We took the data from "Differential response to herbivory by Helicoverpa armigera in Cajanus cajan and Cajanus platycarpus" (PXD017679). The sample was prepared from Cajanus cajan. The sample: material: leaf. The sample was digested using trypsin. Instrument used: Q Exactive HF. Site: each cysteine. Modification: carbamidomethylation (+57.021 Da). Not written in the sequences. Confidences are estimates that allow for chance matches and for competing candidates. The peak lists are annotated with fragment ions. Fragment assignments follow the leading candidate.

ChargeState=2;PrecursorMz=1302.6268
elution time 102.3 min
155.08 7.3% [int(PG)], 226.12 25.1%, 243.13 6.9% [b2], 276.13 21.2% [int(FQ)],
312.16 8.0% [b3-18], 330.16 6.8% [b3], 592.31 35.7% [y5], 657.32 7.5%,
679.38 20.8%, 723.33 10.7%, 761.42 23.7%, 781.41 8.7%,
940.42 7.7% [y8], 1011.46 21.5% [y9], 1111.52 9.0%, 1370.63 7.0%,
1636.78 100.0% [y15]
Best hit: LESYFQSIPGIQMVACSTPYNAK
P(correct): 0.90
Modified residues: only the fixed ones | Elemental formula: C116H178N28O36S2 | Error: -0.4 ppm | Explained intensity: 66% | Cleavages seen: 6 of 22 | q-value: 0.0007